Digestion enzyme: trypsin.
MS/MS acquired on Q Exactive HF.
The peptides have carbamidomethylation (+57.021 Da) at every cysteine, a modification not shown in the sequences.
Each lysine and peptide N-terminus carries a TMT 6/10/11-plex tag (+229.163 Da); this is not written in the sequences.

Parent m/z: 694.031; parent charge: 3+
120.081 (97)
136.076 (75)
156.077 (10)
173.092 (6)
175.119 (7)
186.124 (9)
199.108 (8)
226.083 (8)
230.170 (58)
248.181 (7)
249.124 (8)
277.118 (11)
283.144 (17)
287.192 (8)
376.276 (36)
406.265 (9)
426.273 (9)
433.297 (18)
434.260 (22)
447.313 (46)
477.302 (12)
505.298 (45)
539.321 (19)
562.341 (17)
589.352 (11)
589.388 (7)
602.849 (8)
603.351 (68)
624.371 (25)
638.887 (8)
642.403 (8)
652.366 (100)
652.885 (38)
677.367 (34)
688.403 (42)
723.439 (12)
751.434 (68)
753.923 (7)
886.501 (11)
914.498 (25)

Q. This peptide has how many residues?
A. The peptide has 14 residues.

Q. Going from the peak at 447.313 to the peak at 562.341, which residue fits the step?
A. Gap of 115.028 observed, consistent with residue mass 115.027 for aspartate (D).

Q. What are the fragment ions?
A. y1 +K at 376.276, y2 +A at 447.313, y3 +D at 562.341, y4 +D at 677.367, b1 +G at 287.192, b2 +F at 434.260, b3 +A at 505.298, b4 +F at 652.366, b5 +V at 751.434, b6 +Y at 914.498, a2 at 406.265, a3 at 477.302, a4 at 624.371, a5 at 723.439, a6 at 886.501, internal FE-CO at 249.124, internal FE at 277.118, immonium F at 120.081, immonium Y at 136.076, whole tag at 230.170

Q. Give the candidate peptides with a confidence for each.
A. GFAFVYFENVDDAK (confidence 99%)

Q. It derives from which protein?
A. Transformer-2 protein homolog beta (Tra2b, P62996), residues 160 to 173.

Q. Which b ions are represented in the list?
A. b1, b2, b3, b4, b5 and b6.